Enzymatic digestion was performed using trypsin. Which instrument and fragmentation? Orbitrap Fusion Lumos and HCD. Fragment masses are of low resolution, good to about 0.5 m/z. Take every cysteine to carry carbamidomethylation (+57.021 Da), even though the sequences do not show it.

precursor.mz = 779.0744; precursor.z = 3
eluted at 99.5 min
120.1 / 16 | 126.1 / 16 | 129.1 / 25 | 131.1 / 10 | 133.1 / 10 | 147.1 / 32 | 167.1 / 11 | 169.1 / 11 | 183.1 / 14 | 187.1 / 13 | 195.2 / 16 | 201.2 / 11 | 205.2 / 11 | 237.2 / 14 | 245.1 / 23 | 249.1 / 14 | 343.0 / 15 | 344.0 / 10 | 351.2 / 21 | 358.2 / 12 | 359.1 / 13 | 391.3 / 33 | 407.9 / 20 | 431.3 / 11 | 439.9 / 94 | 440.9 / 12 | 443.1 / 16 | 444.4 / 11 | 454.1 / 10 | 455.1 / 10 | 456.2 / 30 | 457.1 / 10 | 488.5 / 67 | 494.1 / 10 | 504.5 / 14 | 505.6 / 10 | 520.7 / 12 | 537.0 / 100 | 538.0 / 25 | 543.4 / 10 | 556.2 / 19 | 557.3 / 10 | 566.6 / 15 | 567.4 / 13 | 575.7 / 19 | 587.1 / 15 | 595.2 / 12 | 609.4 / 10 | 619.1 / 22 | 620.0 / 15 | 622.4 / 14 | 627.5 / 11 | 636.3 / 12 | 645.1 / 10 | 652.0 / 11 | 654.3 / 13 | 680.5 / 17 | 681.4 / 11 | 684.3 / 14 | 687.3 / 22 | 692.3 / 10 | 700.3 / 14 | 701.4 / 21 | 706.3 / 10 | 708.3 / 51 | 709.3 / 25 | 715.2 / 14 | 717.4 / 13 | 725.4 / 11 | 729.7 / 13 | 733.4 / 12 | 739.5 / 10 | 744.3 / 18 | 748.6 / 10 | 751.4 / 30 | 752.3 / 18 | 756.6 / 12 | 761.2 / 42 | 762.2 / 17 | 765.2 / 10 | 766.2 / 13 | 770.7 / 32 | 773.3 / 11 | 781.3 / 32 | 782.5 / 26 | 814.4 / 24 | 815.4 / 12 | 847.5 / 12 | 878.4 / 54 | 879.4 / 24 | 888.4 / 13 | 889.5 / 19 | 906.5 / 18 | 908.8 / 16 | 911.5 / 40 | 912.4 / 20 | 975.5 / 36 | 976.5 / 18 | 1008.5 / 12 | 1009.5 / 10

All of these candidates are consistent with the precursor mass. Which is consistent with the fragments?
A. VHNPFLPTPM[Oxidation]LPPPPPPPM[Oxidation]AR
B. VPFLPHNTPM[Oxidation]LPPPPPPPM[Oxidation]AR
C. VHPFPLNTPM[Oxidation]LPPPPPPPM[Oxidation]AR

Answer: A, VHNPFLPTPM[Oxidation]LPPPPPPPM[Oxidation]AR.

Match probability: 0.99
Ion assignments:
120.1 → immonium F
391.3 → y7++
439.9 → y8++
488.5 → y9++
537.0 → y10++
575.7 → b10++
595.2 → b5
684.3 → y6
708.3 → b6
709.3 → b6 iso1
781.3 → y7
814.4 → y15++
878.4 → y8
879.4 → y8 iso1
888.4 → b8-H2O
906.5 → b8
975.5 → y9
976.5 → y9 iso1